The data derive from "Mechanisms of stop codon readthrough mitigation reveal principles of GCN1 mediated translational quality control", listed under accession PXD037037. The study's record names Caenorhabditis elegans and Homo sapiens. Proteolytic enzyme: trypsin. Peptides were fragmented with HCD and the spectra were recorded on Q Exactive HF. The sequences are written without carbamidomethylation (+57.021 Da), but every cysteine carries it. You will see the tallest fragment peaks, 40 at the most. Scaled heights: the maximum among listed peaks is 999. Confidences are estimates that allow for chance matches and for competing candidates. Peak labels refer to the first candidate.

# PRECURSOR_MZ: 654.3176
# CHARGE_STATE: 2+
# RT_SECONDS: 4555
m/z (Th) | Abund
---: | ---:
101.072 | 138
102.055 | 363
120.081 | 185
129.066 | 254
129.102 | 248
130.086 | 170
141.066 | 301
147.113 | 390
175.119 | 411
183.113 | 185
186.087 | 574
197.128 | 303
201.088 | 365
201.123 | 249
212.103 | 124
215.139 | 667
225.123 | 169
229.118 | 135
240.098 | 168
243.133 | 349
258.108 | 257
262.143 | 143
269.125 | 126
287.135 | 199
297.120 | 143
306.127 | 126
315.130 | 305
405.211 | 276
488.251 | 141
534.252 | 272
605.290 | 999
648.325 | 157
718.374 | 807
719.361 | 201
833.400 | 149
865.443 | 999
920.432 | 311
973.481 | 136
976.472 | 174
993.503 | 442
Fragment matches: 175.119 is y1 +R | 405.211 is y3 +TE | 534.252 is y4 +E | 605.290 is y5 +A | 718.374 is y6 +I | 865.443 is y7 +F | 993.503 is y8 +Q | 186.087 is b3 +GGA | 315.130 is b4 +E | 287.135 is y2-17 | 976.472 is y8-17 | 488.251 is y8-18^2+ | 297.120 is b4-18 | 129.066 is internal GA | 201.088 is internal AE | 240.098 is internal EQ-18 | 258.108 is internal EQ | 101.072 is immonium Q | 102.055 is immonium E | 120.081 is immonium F
Rank 1: GGAEQFIAETER
Match confidence: 99%
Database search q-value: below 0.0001; Protein match: T-complex protein 1 subunit eta (cct-7, Q9TZS5); Location: 374-385; Order taken from the database: G1-A3, T10-E11